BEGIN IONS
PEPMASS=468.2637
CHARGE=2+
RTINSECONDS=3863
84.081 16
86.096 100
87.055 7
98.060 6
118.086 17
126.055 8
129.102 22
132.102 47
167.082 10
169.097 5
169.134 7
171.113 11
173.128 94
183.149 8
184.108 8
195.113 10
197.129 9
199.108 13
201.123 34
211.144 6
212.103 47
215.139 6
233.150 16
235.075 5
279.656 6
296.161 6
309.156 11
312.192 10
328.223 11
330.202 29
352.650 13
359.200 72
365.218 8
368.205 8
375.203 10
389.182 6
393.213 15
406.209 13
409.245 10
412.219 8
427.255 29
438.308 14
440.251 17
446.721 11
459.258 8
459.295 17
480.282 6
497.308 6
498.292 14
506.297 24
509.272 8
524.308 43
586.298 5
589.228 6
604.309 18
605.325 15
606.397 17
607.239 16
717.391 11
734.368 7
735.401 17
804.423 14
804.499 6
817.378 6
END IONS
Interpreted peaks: 86.096 = L/I immonium, 87.055 = N immonium, 132.102 = y1, 171.113 = internal PT-CO, 173.128 = a2, 183.149 = internal LP-CO, 184.108 = internal PN-CO, 195.113 = internal PP, 199.108 = internal PT, 201.123 = b2, 211.144 = internal LP, 212.103 = internal PN, 215.139 = y2-H2O, 233.150 = y2, 296.161 = internal PPT, 309.156 = internal PNP, 312.192 = y3-H2O, 330.202 = y3, 393.213 = internal PPPT, 406.209 = internal PNPP, 409.245 = y4-H2O, 412.219 = b4, 427.255 = y4, 459.258 = precursor-H2O²⁺, 506.297 = y5-H2O, 509.272 = b5, 524.308 = y5, 604.309 = internal PNPPPT, 717.391 = y7-H2O, 735.401 = y7, 804.423 = b8
Call: SLPNPPPTI
Reliability: 0.99
Elemental formula: C43H70N10O13
Calculated monoisotopic mass: 934.5124 Da
Precursor error: +0.5 ppm
Explained intensity: 63%
Species: Homo sapiens
Observed mass: 934.513 Da
Residues whose order the peaks leave open: S1-L2, P3-N4

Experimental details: The sample analysed here came from Homo sapiens. No protease was added before measurement. Note that the data were acquired on Orbitrap Fusion with HCD fragmentation.